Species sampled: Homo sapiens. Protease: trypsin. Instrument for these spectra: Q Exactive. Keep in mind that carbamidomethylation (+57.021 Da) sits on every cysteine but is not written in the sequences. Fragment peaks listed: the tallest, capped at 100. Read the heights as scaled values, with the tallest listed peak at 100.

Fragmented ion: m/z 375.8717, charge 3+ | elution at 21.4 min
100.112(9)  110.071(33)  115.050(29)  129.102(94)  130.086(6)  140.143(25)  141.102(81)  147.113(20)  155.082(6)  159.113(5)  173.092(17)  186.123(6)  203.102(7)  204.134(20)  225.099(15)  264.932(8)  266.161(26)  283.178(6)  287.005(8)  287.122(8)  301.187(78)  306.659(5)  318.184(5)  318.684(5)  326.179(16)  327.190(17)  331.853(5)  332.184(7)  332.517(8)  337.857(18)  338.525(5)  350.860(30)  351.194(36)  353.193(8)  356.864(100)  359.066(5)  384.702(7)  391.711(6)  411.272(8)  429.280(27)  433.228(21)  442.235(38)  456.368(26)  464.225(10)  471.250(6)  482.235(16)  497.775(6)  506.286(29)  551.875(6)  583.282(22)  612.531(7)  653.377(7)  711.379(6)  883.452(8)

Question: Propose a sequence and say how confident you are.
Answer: K[GG]TESHKPGK
Match confidence: high

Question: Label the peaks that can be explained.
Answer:
- immonium H, 110.071
- y1-H2O, 129.102
- y1-NH3, 130.086
- y1, 147.113
- y2-H2O, 186.123
- y2, 204.134
- y3-H2O, 283.178
- y3, 301.187
- y6-H2O++, 318.184
- b2-H2O, 326.179
- y6++, 327.190
- internal SHK, 353.193
- y7++, 391.711
- y4-H2O, 411.272
- y4, 429.280
- y8-H2O++, 433.228
- y8++, 442.235
- internal ESHK, 482.235
- y6, 653.377

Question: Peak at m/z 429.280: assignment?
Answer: The peak at m/z 429.280 is the ion y4, which here means the last 4 residues (KPGK), charge 1+.

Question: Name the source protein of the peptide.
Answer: Histone H2A type 2-B (H2AC21, Q8IUE6), residues 120 to 128.

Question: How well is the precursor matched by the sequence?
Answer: Using the theoretical m/z of 375.8719, one obtains an error of -0.5 ppm.

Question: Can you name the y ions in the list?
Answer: y1, y2, y3, y4, y6, y7 and y8.